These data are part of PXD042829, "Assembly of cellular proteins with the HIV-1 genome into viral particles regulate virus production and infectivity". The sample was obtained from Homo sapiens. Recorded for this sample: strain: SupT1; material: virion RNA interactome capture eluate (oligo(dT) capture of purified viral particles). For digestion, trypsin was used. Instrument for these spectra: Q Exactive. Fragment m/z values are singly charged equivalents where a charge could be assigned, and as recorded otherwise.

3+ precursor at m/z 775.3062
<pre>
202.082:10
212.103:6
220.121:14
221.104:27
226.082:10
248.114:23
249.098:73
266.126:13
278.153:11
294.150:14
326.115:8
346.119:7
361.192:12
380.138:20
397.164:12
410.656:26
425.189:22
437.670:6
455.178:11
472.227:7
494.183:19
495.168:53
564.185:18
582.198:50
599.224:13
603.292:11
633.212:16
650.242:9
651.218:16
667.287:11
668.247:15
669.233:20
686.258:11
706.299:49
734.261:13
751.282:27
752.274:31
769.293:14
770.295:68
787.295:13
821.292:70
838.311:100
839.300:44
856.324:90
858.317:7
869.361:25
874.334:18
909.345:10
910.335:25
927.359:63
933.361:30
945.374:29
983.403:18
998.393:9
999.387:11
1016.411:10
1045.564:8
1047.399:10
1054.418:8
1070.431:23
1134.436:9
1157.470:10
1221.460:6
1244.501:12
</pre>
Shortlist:
#1 QHMDSSTSAASSSNYCNQMM[Oxidation]K (50%)
#2 QHMDSSTSAASSSNYCNQM[Oxidation]MK (50%)
Positional isomers that this scan does not fully resolve.
Protein match: Ribonuclease pancreatic (RNASE1, P61823)
Peak assignments for the first candidate: 856.324: b8-H2O, 249.098: b2-NH3, 770.295: y6, 927.359: b9-H2O, 495.168: b4-NH3, 582.198: b5-NH3, 706.299: y6-CH4SO, 933.361: y7, 945.374: b9, 869.361: y7-CH4SO, 1070.431: y9-CH4SO, 248.114: b2-H2O, 425.189: y3, 380.138: b3-NH3, 669.233: b6-NH3, 494.183: b4-H2O, 874.334: b8, 983.403: y8-CH4SO, 668.247: b6-H2O, 769.293: y14 2+, 294.150: y2, 266.126: b2, 787.295: b7, 599.224: b5, 1244.501: y11-CH4SO, 397.164: b3, 361.192: y3-CH4SO, 686.258: b6, 667.287: y5, 999.387: b10-NH3, 603.292: y5-CH4SO, 1047.399: y8, 1016.411: b10, 1157.470: y10-CH4SO, 202.082: internal SN, 998.393: b10-H2O, 1134.436: y9, 346.119: internal CNQ, 437.670: b8 2+, 1221.460: y10